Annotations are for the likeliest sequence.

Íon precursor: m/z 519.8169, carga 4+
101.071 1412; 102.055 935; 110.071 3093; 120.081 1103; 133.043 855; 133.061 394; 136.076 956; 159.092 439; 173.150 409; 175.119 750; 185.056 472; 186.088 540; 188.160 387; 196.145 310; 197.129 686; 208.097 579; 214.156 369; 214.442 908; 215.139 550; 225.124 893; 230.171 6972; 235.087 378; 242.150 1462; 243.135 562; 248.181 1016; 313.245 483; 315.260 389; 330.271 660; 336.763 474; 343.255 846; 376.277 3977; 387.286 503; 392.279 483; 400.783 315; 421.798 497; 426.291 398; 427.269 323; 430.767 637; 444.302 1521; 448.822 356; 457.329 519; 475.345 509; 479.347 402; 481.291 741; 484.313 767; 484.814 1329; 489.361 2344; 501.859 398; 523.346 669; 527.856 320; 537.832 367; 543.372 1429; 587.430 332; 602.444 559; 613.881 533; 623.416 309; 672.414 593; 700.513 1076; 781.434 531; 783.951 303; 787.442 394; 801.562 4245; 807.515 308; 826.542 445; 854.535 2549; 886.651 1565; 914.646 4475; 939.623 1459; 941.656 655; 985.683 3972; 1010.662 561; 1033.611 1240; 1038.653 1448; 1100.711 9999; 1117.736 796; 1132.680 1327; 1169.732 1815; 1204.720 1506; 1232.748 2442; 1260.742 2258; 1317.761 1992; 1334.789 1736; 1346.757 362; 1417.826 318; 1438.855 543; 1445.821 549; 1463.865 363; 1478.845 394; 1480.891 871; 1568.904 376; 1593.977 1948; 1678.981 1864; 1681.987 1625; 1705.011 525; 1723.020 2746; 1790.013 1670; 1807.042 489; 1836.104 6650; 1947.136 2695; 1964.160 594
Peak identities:
- imm Q, 101.071
- imm E, 102.055
- tag ion, 230.171
- a1, 315.260
- b1, 343.255
- y1, 376.277
- b2-H2O, 426.291
- b2, 444.302
- y2, 489.361
- b3, 543.372
- y3, 602.444
- b4, 672.414
- b5, 787.442
- b8, 1346.757
ID: (+229.16)-ITVEDSDK(+229.16)QLLK(+229.16)
Conf.: 0.90
Chemical formula: C84[13C]12H165N18[15N]3O28 | Calculated monoisotopic mass: 2075.2447 Da | Mass error: -3.0 ppm | Intensity explained: 18% | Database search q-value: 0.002 | From protein: Mitochondrial disaggregase (CLPB, Q9H078) | Protein's organism: Homo sapiens | Observed mass: 2075.238 Da

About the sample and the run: Organism: Homo sapiens. Digestion of the proteins employed trypsin. Instrument | Q Exactive HF-X. Where isotope peaks gave a fragment's charge, it was converted to its singly charged m/z.